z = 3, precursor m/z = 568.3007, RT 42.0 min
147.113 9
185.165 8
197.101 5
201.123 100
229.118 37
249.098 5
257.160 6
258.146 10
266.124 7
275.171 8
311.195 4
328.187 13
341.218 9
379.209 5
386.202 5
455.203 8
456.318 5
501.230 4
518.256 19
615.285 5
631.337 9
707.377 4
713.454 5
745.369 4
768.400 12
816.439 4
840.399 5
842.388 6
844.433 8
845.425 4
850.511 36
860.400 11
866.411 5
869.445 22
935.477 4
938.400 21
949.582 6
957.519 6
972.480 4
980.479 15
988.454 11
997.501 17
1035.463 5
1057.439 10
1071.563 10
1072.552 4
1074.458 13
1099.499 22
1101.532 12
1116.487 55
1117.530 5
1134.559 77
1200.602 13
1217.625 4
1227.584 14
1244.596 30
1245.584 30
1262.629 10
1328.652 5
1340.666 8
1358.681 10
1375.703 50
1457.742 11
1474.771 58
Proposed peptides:
1. DIVLQHQTHINEQK [secure, 99%]
PTMs: none
Calculated monoisotopic mass: 1701.8798 Da
Precursor error: +0.3 ppm
Bonds covered: 11 of 13
Source protein: Uncharacterized protein (g.14810, A0A1B6EMM2)
Peaks accounted for:
ion	m/z
y1	147.113
a2	201.123
b2	229.118
y2-H2O	257.160
y2-NH3	258.146
QH internal	266.124
y2	275.171
b3	328.187
VLQ internal	341.218
LQH internal	379.209
y3-H2O	386.202
y4-NH3	501.230
y4	518.256
y5	631.337
y6	768.400
b7-H2O	816.439
y7	869.445
y8-NH3	980.479
y8	997.501
b9	1072.552
y9-NH3	1117.530
y9	1134.559
y10-H2O	1244.596
y10-NH3	1245.584
y10	1262.629
y11-NH3	1358.681
y11	1375.703
y12-NH3	1457.742
y12	1474.771

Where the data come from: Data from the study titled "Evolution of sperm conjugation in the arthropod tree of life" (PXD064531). Experimental condition: organism: Cuerna striata; material: spermatostyles (pooled from several males); extract: SDS-PAGE gel slice, in-gel tryptic digest; fraction: gel slice 4. Cleaved with trypsin. Tandem mass spectra were obtained on Orbitrap Fusion Lumos.